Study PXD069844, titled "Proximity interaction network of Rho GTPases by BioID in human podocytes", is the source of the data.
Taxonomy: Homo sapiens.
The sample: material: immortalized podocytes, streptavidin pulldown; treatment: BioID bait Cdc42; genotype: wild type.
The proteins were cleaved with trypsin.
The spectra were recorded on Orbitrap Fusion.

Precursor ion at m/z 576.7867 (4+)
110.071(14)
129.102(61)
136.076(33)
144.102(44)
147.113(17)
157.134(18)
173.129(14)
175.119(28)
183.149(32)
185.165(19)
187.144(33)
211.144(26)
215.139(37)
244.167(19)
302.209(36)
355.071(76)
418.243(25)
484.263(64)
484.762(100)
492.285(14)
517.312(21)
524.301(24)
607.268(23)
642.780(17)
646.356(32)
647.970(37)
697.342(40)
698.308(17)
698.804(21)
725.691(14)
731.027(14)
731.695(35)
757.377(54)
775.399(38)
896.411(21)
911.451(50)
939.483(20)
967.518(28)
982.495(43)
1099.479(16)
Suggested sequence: LTGIKHELQANC[Carboxymethyl]YEEVKDR
Confidence: 99%
Modified residues: carboxymethylation on C12
Chemical formula: C98H158N28O34S
Calculated mass: 2303.1216 Da
Precursor error: -1.7 ppm
Intensity explained: 39%
Bonds covered: 11 of 18
Observed mass: 2303.118 Da
Labelled peaks:
  110.071 immonium H
  136.076 immonium Y
  175.119 y1
  187.144 a2
  215.139 b2
  244.167 a3
  418.243 y3
  517.312 y4
  607.268 y9++
  642.780 y10++
  646.356 y5
  697.342 y17+++
  698.308 y11-NH3++
  698.804 y11-NH3++ iso1
  731.027 y18+++
  757.377 y6-H2O
  775.399 y6
  896.411 y14++
  1099.479 y8